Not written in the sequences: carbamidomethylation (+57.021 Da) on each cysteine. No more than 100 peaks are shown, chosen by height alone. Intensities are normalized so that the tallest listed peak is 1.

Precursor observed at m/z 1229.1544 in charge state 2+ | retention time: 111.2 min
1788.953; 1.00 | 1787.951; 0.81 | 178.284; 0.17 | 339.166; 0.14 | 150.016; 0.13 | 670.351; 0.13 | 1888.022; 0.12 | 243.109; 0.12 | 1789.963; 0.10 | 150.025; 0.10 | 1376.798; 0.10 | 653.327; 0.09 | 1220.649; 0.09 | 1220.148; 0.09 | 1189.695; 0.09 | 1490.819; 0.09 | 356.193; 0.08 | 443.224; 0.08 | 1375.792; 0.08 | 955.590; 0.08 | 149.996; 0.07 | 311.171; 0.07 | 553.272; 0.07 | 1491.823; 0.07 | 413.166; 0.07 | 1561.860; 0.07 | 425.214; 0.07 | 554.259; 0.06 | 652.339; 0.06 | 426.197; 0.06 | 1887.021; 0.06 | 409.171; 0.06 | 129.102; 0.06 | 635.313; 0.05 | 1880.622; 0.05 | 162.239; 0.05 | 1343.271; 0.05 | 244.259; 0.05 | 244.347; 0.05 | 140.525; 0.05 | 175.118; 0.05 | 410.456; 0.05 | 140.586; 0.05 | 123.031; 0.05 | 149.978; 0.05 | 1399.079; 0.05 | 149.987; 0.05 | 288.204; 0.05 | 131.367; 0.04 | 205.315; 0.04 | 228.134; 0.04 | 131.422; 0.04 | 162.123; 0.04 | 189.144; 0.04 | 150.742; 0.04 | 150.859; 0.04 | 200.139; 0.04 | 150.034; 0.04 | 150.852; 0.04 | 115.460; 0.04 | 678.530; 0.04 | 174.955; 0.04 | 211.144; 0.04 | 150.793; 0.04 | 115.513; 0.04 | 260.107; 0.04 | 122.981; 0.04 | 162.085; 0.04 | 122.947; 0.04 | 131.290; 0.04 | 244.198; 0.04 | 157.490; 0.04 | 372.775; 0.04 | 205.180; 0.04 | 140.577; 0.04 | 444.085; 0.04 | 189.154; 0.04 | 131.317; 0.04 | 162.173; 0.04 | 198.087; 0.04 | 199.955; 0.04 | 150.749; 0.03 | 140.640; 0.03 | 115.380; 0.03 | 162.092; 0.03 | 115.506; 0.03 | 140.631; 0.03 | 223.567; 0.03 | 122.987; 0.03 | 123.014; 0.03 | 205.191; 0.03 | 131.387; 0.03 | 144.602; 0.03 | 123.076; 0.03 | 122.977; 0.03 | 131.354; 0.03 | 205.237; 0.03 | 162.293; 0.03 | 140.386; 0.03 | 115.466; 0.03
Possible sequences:
1) QNLSQVPEADSVSFLQELLALR, 99%
Mods: none
Chemical formula: C108H177N29O36
Theoretical neutral mass: 2456.2911 Da
Matched intensity: 55%
From protein: E3 ubiquitin-protein ligase TRIM47 (TRIM47, Q96LD4)
Protein positions: 319-340
Species: Homo sapiens
Measured neutral mass: 2456.294 Da
Order taken from the database: Q1-N2, P7-E8, S11-V12, S13-F14, L15-A20
Peaks accounted for: 175.118: y1, 243.109: b2, 288.204: y2, 339.166: b3-NH3, 356.193: b3, 413.166: PEAD internal, 425.214: b4-H2O, 426.197: b4-NH3, 443.224: b4, 553.272: b5-H2O, 554.259: b5-NH3, 652.339: b6-H2O, 653.327: b6-NH3, 670.351: b6, 955.590: y8, 1189.695: y10, 1220.148: p-H2O++, 1220.649: p-H2O++ isotope, 1375.792: y12, 1376.798: y12 isotope, 1490.819: y13, 1491.823: y13 isotope, 1561.860: y14, 1787.951: y16, 1788.953: y16 isotope, 1789.963: y16 2nd isotope, 1887.021: y17, 1888.022: y17 isotope

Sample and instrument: Sample origin: Homo sapiens. The study asks how the lysosomal protein TMEM55B coordinates cellular responses to oxidative stress. GFP-tagged TMEM55B (wild type or the PPXY-motif mutant P66A) was immunoprecipitated from U2OS cells treated with or without sodium arsenite, and the interactors and ubiquitination sites of TMEM55B were identified by mass spectrometry. Experimental condition: strain: U2OS; material: cells; genotype: overexpression of TMEM55B-GFP; extract: GFP immunoprecipitation, gel bands. The sample was digested using trypsin. The fragmentation method was HCD, and the measurements were made on Orbitrap Fusion Lumos.